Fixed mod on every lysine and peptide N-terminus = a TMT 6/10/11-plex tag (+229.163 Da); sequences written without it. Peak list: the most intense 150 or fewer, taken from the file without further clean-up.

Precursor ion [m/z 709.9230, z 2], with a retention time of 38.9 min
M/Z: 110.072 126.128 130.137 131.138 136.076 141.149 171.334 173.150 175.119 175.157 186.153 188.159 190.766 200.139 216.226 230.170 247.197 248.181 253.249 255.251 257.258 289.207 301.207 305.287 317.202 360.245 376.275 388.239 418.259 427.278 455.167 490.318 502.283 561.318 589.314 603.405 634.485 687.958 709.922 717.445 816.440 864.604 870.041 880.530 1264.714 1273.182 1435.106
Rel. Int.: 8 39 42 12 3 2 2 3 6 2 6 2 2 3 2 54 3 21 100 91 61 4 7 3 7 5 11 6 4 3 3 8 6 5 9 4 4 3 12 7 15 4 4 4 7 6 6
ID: SANSININK - 99%
Backbone bonds with an ion: 8 of 8
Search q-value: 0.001
Source protein: chorismate mutase (KIW84_023734, A0A9D4YI91)
Residues the ladder does not order: none
Ion assignments:
mz,ion
376.275,y1
490.318,y2
603.405,y3
717.445,y4
317.202,b1
388.239,b2
502.283,b3
589.314,b4
816.440,b6
289.207,a1
360.245,a2
561.318,a4
709.922,parent(2+)
230.170,tag ion
126.128,reporter ion
130.137,reporter ion
131.138,reporter ion

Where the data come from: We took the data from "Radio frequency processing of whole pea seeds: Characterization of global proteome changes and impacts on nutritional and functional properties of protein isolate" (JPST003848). Sample origin: Lathyrus oleraceus subsp. oleraceus. Cleavage enzyme: trypsin. Measurements were performed with Q Exactive as the instrument.